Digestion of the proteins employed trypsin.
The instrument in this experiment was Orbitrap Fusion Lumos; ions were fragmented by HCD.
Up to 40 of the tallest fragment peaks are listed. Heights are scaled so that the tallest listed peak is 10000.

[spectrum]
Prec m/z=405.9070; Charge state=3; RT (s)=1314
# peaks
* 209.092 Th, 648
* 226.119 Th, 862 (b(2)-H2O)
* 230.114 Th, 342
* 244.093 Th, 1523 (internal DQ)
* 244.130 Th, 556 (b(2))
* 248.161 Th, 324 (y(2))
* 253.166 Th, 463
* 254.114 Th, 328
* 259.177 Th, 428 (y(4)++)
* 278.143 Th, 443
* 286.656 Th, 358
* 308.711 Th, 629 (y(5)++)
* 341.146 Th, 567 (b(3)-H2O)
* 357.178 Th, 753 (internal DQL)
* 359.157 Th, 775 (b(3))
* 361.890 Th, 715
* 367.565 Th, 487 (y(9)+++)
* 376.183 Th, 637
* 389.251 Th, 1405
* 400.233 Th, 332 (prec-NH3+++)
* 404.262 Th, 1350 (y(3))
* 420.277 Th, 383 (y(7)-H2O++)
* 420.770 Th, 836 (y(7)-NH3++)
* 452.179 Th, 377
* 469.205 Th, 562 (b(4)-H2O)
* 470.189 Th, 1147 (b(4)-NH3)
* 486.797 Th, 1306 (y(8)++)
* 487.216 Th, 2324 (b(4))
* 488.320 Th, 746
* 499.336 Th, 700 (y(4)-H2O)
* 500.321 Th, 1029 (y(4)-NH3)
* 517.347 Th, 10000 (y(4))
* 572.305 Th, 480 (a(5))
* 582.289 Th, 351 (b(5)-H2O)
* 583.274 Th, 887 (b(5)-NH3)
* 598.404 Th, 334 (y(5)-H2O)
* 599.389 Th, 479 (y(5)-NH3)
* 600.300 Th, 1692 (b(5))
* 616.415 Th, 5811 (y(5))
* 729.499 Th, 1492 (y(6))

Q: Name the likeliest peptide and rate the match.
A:
1. DKDQLVLRTK: 99%